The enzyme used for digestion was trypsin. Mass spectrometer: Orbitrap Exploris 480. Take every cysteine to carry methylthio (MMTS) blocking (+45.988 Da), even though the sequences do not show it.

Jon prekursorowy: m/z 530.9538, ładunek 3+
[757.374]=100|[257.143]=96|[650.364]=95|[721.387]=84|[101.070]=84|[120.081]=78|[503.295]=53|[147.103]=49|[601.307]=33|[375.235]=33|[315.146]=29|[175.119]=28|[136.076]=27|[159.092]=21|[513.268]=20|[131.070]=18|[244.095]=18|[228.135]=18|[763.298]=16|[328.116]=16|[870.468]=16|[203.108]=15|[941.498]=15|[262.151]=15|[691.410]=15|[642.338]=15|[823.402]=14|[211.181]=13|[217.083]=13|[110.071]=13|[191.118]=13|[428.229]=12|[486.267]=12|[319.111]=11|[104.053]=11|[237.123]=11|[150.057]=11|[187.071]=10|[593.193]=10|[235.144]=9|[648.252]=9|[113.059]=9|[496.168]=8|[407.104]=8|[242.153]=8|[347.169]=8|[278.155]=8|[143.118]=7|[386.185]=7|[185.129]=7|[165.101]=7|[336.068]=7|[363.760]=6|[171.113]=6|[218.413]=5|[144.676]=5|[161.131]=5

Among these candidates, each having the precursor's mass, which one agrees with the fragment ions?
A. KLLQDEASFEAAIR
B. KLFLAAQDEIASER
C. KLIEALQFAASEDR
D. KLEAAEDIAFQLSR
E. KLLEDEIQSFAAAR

D (KLEAAEDIAFQLSR).

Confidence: firm
Explained peaks:
immonium Q	101.07
immonium F	120.08
y1	175.12
int. IA	185.13
int. QL	242.15
y2	262.15
int. AFQ	347.17
y3	375.24
y4-NH3	486.27
y4	503.30
b6	642.34
y5	650.36
b7	757.37
b8	870.47
b9	941.50